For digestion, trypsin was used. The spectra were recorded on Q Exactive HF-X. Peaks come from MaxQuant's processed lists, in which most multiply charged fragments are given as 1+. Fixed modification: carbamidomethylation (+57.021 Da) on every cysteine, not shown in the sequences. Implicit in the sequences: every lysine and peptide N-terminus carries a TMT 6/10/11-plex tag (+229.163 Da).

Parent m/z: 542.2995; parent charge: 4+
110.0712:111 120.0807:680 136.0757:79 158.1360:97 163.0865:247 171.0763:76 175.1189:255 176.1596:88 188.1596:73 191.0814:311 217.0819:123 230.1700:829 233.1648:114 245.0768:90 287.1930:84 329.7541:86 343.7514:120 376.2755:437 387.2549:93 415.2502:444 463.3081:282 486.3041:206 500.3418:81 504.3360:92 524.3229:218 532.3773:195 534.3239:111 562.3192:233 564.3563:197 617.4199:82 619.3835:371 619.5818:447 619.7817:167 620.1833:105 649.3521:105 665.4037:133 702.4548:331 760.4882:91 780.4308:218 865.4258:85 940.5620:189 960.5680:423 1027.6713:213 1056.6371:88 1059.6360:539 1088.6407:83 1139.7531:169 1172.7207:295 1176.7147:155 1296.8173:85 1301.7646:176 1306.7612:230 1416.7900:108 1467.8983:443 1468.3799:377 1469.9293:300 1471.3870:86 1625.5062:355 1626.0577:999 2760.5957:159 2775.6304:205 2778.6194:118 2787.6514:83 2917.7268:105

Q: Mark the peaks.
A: 230.1700 tag ion, 120.0807 imm. F, 1059.6360 y7+, 415.2502 b2+, 960.5680 y6+, 1172.7207 y8+, 175.1189 y1+, 562.3192 b3+, 532.3773 y2+, 1301.7646 y9+, 534.3239 a3+, 1416.7900 y10+, 649.3521 b4+, 387.2549 a2+, 760.4882 y4+, 865.4258 b6+, 287.1930 b1+

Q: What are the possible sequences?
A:
1. GQFSTDELVAEVEKR 0.99

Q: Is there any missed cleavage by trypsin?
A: Uncut after K14; total 1.

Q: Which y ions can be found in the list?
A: y1, y2, y4, y6, y7, y8, y9 and y10.

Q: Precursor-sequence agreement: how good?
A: The error is -2.1 ppm relative to the theoretical m/z of 542.3006.